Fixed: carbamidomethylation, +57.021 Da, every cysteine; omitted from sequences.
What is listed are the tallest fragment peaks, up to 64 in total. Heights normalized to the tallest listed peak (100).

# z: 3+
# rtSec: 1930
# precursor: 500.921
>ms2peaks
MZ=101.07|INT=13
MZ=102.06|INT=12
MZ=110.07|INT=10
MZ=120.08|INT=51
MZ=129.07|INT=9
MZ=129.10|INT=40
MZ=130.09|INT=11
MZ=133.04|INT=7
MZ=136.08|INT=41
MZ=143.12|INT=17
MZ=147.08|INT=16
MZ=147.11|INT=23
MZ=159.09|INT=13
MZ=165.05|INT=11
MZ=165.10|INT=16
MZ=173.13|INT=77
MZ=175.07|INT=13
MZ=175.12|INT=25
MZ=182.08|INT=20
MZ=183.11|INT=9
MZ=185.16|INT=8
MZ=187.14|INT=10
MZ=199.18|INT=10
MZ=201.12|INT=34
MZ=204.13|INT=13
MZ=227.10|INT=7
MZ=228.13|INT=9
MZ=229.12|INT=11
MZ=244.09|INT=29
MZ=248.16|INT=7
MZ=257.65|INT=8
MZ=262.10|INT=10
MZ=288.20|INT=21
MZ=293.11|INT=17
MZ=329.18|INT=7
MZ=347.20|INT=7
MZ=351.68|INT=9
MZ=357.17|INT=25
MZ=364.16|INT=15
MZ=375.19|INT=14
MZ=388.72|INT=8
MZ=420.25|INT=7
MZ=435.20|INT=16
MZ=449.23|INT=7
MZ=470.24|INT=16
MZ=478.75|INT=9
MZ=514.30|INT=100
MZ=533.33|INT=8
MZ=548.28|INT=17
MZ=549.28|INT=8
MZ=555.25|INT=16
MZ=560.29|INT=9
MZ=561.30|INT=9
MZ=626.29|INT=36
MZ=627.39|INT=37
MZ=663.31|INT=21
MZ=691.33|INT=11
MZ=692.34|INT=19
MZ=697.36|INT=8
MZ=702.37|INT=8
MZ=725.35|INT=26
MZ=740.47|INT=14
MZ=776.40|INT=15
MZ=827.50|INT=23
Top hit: ARPDDAVLDLACGK
Reliability: 0.99
Modifications: only the fixed ones
Elemental formula: C62H105N19O22S
Monoisotopic mass: 1499.7402 Da
Matched intensity: 24%
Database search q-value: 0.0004
Measured neutral mass: 1499.741 Da
Explained peaks: y1-H2O+ (129.10), b6+ (626.29), b7+ (725.35), y1+ (147.11), y6+ (663.31), y5+ (548.28), y4+ (435.20), b5+ (555.25), y3+ (364.16), y7+ (776.40), y2+ (204.13), y1-NH3+ (130.09), b11-H2O++ (560.29), a7+ (697.36), C(cam) immonium (133.04)

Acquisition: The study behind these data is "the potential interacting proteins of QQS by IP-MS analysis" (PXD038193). The analysed material came from Arabidopsis thaliana. Anthers at flower stages 12-15 were collected; proteins were immunoprecipitated via the FLAG or GFP tag and analysed by LC-MS/MS on an LTQ instrument. The sample: material: anthers; time: flower stage 12-15; genotype: QQS overexpression (35S:QQS-GFP); extract: anti-GFP immunoprecipitation. Digestion protease: trypsin. Tandem mass spectra were obtained on LTQ by means of HCD fragmentation.